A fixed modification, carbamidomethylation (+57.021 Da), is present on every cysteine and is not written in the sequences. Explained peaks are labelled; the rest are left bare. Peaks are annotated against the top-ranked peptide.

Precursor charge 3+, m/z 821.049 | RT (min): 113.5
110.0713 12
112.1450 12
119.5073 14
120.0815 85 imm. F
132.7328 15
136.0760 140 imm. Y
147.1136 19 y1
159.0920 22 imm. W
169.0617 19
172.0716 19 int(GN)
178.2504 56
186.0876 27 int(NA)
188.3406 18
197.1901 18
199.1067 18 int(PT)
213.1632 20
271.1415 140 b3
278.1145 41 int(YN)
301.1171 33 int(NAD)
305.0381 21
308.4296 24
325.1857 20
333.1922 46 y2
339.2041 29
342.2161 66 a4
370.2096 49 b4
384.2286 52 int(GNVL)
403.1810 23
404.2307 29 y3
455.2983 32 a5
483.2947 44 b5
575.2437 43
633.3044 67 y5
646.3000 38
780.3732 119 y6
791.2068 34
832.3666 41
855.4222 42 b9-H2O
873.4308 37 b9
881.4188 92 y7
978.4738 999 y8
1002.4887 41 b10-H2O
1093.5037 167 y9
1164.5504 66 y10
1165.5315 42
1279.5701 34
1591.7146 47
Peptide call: VGNVLSSDTFYNADPTFNDAWK, 0.99
Mods: none
Molecular formula: C111H157N27O37
Calculated mass: 2460.1234 Da
Intensity explained: 81%
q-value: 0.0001
Peptide ends: one end was not made by the enzyme

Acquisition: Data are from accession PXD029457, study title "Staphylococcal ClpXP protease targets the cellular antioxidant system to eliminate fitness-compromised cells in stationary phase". The material is from Staphylococcus aureus. 100 µg protein reduced (DTT), alkylated (iodoacetamide), trypsin digested, C18 cleaned; 500 ng on 50 cm PepMap C18 nanoLC, 155 min gradient; Orbitrap Fusion Lumos DDA, HCD, MS1 120k, MS2 30k. The peptides result from digestion with trypsin. The peptides were measured on Orbitrap Fusion Lumos.